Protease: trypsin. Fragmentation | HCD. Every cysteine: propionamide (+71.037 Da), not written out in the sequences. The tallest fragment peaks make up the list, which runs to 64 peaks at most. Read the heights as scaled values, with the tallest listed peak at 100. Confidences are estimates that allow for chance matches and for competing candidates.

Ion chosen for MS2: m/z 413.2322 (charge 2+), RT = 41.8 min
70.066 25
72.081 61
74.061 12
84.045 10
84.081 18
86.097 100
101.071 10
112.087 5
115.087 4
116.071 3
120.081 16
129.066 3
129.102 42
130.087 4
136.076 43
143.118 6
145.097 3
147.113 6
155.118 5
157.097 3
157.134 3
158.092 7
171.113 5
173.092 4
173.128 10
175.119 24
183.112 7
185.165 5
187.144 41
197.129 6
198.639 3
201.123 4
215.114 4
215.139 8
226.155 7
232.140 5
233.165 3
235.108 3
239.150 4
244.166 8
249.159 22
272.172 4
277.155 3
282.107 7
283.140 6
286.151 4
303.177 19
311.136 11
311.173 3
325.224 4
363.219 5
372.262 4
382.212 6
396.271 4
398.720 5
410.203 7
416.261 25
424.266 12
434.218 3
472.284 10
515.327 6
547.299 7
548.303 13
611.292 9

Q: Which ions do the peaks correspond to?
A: y1 (175.119), y2 (303.177), y3 (416.261), y4 (515.327), b4 (311.136), b5 (410.203), y1-NH3 (158.092), y2-NH3 (286.151), a1 (84.045), a4 (283.140), immonium V (72.081), immonium L/I (86.097), immonium Q (101.071), immonium R-NH3 (112.087)

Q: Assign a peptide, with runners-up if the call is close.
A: [-17.0265]-QAAGVLQR, high